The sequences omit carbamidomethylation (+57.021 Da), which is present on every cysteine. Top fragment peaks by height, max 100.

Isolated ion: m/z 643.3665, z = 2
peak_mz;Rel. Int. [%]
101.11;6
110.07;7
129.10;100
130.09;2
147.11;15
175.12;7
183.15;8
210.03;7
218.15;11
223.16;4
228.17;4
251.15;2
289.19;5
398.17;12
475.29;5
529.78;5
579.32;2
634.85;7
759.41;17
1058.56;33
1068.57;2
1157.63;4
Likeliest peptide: KVAEVFHSVAAK, probability 99%
Elemental formula: C59H96N16O16 | Calculated monoisotopic mass: 1284.7190 Da | Matched intensity: 85% | Bond coverage: 7 of 11 | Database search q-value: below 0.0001
Fragment matches:
101.11  a1
110.07  immonium H
129.10  y1-H2O
130.09  y1-NH3
147.11  y1
218.15  y2
228.17  b2
289.19  y3
475.29  y5
529.78  y10^2
579.32  y11^2
634.85  precursor-NH3^2
759.41  y7
1058.56  y10
1068.57  b10
1157.63  y11

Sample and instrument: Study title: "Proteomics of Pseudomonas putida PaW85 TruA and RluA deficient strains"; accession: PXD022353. Sample species: Pseudomonas putida KT2440. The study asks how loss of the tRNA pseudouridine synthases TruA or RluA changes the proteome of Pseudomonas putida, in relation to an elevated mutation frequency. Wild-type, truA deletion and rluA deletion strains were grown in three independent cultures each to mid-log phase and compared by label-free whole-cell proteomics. The sample: strain: PaW85 (KT2440 isogenic); material: whole cells; genotype: rluA deletion; medium: M9 glucose + casamino acids; time: mid-log phase. Protease for the digest: trypsin. The measurements were made on LTQ Orbitrap XL.